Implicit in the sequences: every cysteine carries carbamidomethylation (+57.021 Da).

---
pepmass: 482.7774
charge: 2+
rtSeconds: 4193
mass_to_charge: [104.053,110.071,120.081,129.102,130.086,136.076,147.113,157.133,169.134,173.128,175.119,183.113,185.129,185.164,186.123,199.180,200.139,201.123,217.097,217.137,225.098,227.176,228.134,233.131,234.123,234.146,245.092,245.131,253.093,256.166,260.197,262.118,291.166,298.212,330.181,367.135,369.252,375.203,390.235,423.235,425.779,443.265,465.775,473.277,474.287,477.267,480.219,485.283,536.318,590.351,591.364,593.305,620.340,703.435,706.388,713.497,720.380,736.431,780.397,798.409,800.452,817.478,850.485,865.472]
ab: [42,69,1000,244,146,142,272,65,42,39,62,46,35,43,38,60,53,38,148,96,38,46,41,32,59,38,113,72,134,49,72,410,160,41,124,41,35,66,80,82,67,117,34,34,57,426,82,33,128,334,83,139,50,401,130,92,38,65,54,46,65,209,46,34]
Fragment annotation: [(120.081, "immonium F"), (129.102, "y1-H2O"), (130.086, "y1-NH3"), (147.113, "y1"), (173.128, "LS-CO internal"), (183.113, "LS-H2O internal"), (199.180, "LL-CO internal"), (200.139, "NL-CO internal"), (201.123, "LS internal"), (227.176, "LL internal"), (228.134, "NL internal"), (234.123, "a2"), (234.146, "y2"), (245.092, "b2-NH3"), (262.118, "b2"), (291.166, "y3"), (375.203, "b3"), (390.235, "y4"), (477.267, "y5"), (590.351, "y6"), (703.435, "y7"), (800.452, "y8-NH3"), (817.478, "y8")]
Best hit: FNLLSVGSK - very strong
Chemical formula: C44H73N11O13 | Residues the ladder does not order: none
Probably co-isolated: TNRIPESIITFR [z=3] - y1 175.119, y3 423.235, b4 485.283, y4 536.318, y6 736.431, b7 798.409, y7 865.472

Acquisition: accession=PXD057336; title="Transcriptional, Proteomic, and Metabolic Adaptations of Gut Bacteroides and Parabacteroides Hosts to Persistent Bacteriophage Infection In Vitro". Protease: trypsin. MS2 spectra: HCD, acquired on Orbitrap Exploris 480.